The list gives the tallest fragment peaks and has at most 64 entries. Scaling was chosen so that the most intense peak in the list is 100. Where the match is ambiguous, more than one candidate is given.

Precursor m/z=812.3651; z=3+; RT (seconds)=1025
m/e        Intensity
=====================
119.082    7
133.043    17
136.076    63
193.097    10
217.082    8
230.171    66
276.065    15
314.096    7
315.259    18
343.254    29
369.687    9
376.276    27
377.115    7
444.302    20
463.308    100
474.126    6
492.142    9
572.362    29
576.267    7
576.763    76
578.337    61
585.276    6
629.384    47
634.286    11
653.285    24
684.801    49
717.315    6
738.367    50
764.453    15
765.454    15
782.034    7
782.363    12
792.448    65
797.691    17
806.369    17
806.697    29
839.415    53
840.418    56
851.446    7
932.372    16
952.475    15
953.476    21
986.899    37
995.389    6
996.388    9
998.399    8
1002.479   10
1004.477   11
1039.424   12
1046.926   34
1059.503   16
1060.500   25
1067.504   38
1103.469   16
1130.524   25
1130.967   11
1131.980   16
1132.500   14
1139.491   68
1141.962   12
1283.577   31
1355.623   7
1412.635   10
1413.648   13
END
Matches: no peptide assigned
Observed mass: 2434.073 Da

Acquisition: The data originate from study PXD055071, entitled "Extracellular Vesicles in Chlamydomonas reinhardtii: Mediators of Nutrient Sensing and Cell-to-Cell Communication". Sample source (organism): Chlamydomonas reinhardtii. Conditions of this sample: material: extracellular vesicles from culture medium. Proteins were subjected to digestion with trypsin. Acquisition: HCD on Orbitrap Fusion.